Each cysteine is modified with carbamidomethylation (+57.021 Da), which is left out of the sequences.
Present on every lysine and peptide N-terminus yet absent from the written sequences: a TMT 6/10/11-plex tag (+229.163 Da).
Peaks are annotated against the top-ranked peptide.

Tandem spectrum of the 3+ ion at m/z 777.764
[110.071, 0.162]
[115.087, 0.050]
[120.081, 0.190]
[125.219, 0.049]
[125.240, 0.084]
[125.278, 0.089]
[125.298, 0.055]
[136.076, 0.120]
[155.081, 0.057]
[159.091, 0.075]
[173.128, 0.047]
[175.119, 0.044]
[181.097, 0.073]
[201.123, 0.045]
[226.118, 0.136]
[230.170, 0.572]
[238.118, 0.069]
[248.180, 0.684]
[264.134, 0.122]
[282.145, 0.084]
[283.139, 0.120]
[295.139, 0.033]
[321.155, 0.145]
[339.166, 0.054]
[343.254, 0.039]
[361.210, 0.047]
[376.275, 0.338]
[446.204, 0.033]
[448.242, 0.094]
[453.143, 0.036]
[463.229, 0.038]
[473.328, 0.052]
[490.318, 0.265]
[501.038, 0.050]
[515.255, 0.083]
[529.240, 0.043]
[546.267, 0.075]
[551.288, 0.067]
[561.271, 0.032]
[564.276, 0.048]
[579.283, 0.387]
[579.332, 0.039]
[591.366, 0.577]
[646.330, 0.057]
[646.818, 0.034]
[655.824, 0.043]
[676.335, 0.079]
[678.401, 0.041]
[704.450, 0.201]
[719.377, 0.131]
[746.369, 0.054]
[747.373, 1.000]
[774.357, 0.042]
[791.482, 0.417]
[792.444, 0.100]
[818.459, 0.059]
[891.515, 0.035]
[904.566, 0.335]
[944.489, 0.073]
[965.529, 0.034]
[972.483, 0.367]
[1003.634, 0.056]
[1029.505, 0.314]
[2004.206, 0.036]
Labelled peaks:
mz,ion
376.275,y1 +K
490.318,y2 +N
591.366,y3 +T
704.450,y4 +I
791.482,y5 +S
904.566,y6 +L
1003.634,y7 +V
361.210,b1 +M
448.242,b2 +S
579.283,b3 +M
676.335,b4 +P
747.373,b5 +A
972.483,b7 +PQ
1029.505,b8 +G
561.271,b3-H2O
551.288,a3
719.377,a5
944.489,a7
155.081,internal GP
173.128,internal TV-CO
201.123,internal TV
226.118,internal PQ
283.139,internal PQG
230.170,tag ion
Candidates, best first:
* MSMPAPQGPTTVLSITNK (secure)
Molecular formula: C96[13C]8H177N23[15N]2O30S2
Intensity explained: 64%
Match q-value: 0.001
Residues the ladder does not order: P6-Q7, P9-T11

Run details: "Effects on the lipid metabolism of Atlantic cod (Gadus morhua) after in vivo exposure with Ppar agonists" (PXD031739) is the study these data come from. The material is from Gadus morhua. The proteins were cleaved with trypsin. Fragmentation: HCD; instrument: Q Exactive.